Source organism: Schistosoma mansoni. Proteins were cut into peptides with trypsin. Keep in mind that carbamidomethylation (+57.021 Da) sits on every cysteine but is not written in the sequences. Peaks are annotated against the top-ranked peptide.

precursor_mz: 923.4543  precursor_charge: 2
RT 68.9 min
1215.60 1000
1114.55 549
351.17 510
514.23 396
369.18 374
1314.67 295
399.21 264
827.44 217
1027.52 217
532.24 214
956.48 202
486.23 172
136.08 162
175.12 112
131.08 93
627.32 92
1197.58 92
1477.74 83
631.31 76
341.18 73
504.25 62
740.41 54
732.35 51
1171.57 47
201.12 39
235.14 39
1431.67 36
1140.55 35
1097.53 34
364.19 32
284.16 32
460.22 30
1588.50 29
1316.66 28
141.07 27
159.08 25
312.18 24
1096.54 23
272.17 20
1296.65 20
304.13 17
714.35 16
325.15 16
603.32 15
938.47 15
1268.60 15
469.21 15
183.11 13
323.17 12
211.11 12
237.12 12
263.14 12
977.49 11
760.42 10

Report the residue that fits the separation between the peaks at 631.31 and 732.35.
A gap of 101.04 fits threonine (T), residue mass 101.05.

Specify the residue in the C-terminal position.
Arginine [R].

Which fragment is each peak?
175.12 y1, 312.18 y2, 399.21 y3, 627.32 y5, 740.41 y6, 827.44 y7, 956.48 y8, 1027.52 y9, 1114.55 y10, 1215.60 y11, 1314.67 y12, 1477.74 y13, 211.11 b2, 369.18 b4, 532.24 b5, 631.31 b6, 732.35 b7, 938.47 y8-18, 1096.54 y10-18, 1097.53 y10-17, 1197.58 y11-18, 1296.65 y12-18, 351.17 b4-18, 714.35 b7-18, 183.11 a2, 341.18 a4, 504.25 a5, 603.32 a6, 131.08 int GT-28, 141.07 int GT-18, 159.08 int GT, 201.12 int VT, 235.14 int YV-28, 263.14 int YV, 364.19 int TYV, 136.08 immonium Y

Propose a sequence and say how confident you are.
(-17.03)-QVGTYVTSAESLLDSHR
Probability: 0.99